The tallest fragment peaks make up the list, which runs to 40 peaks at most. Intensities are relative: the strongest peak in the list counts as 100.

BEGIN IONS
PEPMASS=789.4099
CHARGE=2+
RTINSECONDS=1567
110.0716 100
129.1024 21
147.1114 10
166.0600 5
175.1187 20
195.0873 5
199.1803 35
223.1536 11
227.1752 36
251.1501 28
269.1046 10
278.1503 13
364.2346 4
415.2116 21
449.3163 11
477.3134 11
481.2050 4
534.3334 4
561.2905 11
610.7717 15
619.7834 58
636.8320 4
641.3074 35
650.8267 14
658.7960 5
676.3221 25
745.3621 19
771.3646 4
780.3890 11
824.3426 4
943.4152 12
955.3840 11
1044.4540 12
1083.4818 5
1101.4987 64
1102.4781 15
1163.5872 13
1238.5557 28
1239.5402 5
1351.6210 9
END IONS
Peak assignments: y1 = 147.1114, y2 = 278.1503, y3 = 415.2116, y5 = 641.3074, y8 = 943.4152, y9 = 1044.4540, y10 = 1101.4987, y11 = 1238.5557, y11++ = 619.7834, y12 = 1351.6210, y12++ = 676.3221, b2 = 227.1752, b4 = 477.3134, b5 = 534.3334, b11 = 1163.5872, b12++ = 650.8267, y1-H2O = 129.1024, y10-H2O = 1083.4818, y11-H2O++ = 610.7717, a2 = 199.1803, a4 = 449.3163, parent-H2O++ = 780.3890, internal HG = 195.0873, internal LH-CO = 223.1536, internal LH = 251.1501, internal HM = 269.1046, H immonium = 110.0716
Top candidate: LILHGTSSQPEHMK (confident)
Modified residues: none
Theoretical neutral mass: 1576.8032 Da
Precursor mass error: +1.3 ppm
Cleavages seen: 9 of 13
Protein match: Neuroendocrine convertase 1 (PCSK1, P29120)
Protein positions: 589-602
Taxon: Homo sapiens
Neutral mass: 1576.805 Da

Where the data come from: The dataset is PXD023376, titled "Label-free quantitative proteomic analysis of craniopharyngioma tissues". The sample analysed here came from Homo sapiens. The sample: material: tumor tissue; clinical group: adamantinomatous craniopharyngioma. The digestion used trypsin. Peptides were fragmented with HCD and the spectra were recorded on Q Exactive Plus.